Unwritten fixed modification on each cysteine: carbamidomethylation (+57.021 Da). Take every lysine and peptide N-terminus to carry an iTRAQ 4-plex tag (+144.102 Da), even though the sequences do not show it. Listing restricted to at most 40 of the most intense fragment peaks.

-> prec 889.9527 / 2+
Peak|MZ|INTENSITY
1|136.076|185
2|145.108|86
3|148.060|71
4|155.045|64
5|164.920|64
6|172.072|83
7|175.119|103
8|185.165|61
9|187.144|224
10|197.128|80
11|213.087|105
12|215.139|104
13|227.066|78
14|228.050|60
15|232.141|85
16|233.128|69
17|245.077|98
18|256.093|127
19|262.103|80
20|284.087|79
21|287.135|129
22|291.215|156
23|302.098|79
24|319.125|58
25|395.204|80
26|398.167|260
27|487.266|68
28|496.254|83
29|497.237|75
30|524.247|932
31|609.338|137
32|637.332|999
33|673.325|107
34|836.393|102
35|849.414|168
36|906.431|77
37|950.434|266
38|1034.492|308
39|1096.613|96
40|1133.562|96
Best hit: SYELPDGQVITIGNE
Probability correct: 99%
Alternatives: n/a
Modified residues: only the fixed ones; Precursor mass error: +3.0 ppm; Bonds covered: 11 of 14; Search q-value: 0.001; Specificity: one end was not made by the enzyme
Ions assigned:
ion	m/z
y1	148.060
y2	262.103
y3	319.125
b1	232.141
b2	395.204
b3	524.247
b4	637.332
b6	849.414
b7	906.431
b8	1034.492
b9	1133.562
y2-NH3	245.077
y3-NH3	302.098
a3	496.254
a4	609.338
internal GN	172.072
internal IT-CO	187.144
internal IT-H2O	197.128
internal PD	213.087
internal IT	215.139
internal PDGQ	398.167
internal PDGQV	497.237
imm(Y)	136.076
whole tag	145.108

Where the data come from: The sample was obtained from Mus musculus. Conditions of this sample: material: sperm; itraq mix: Cmtm4 knockout and wild type. The peptides result from digestion with trypsin. Acquired on Q Exactive.